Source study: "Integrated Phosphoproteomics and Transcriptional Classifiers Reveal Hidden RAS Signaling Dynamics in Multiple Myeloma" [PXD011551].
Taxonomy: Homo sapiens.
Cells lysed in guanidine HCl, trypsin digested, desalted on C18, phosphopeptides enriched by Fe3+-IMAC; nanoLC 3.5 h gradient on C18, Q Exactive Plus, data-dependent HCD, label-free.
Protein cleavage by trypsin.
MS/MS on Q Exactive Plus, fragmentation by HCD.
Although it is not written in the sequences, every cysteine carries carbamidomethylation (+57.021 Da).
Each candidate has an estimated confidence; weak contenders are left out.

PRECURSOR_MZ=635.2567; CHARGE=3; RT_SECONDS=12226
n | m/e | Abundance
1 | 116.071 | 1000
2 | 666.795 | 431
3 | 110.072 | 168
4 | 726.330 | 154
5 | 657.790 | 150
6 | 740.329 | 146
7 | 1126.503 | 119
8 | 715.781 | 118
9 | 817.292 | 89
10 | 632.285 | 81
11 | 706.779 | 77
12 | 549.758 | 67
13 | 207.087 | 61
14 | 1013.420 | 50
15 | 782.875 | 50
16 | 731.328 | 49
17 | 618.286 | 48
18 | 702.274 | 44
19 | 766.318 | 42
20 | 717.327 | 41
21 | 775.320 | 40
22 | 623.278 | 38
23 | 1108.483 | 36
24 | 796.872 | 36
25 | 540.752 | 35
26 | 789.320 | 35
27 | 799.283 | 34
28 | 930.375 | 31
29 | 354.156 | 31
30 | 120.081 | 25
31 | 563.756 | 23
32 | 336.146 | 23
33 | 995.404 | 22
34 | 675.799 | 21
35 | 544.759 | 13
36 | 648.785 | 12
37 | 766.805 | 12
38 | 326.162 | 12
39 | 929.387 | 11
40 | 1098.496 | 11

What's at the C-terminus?
P = proline.

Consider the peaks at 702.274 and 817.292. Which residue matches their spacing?
A gap of 115.018 fits aspartate (D), residue mass 115.027.

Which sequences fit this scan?
  EDREGDDLT(+79.97)LHS(+79.97)FLP (confident)

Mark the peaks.
116.071: y1
702.274: b6
817.292: b7
930.375: b8
799.283: b7-H2O
1013.420: b9-H3PO4
1126.503: b10-H3PO4
563.756: b10-H3PO4^2
632.285: b11-H3PO4^2
715.781: b12-H3PO4^2
789.320: b13-H3PO4^2
110.072: H immonium
120.081: F immonium